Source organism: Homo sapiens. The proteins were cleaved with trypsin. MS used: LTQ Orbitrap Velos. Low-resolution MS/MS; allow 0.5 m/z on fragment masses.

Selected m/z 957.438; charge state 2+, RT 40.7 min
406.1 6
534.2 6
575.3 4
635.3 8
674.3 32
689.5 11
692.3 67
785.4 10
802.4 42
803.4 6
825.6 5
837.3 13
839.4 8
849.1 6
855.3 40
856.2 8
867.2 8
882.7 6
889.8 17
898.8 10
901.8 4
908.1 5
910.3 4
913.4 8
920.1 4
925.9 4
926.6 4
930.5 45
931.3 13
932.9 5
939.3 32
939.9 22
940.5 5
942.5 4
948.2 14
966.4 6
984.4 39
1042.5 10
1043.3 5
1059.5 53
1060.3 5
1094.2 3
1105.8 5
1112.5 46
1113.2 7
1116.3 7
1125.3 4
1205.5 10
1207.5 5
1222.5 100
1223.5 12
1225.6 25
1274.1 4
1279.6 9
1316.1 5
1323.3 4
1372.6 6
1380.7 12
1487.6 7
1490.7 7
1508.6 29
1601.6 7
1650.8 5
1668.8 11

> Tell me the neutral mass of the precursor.
The calculation (m/z − 1.00728) × 2 returns 1912.861 Da.

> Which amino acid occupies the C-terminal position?
Valine (V)

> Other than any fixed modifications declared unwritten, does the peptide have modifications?
Modifications to report: none.

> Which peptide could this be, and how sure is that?
- AQLNDFLQEYGTQGCQV (very strong)

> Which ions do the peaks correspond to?
1222.5 → b10
692.3 → y7
1059.5 → b9
1112.5 → y10
930.5 → b8
802.4 → b7
855.3 → y8
984.4 → y9
674.3 → y7-H2O
1508.6 → b13
1225.6 → y11
948.2 → prec-H2O++
837.3 → y8-H2O
931.3 → b8 isotope
1380.7 → b12
1223.5 → b10 isotope
1668.8 → b15
689.5 → b6
1042.5 → b9-NH3
1205.5 → b10-NH3
785.4 → b7-NH3
1279.6 → b11
635.3 → y6
913.4 → b8-NH3
856.2 → y8 isotope
1490.7 → b13-H2O
1601.6 → y14
1487.6 → y13
534.2 → y5
803.4 → b7 isotope
966.4 → y9-H2O
1372.6 → y12
406.1 → y4
1650.8 → b15-H2O
1207.5 → y11-H2O
1043.3 → b9-NH3 isotope

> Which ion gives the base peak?
The annotation at m/z 1222.5 is b10, which stands for the first 10 residues (AQLNDFLQEY), charge 1+.

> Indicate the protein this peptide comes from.
Complement C4-A (C4A, P0C0L4), residues 1728 to 1744 (not unique: other genes encoding it, 1).

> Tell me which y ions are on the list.
y4, y5, y6, y7, y8, y9, y10, y11, y12, y13 and y14.

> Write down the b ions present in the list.
b6, b7, b8, b9, b10, b11, b12, b13 and b15.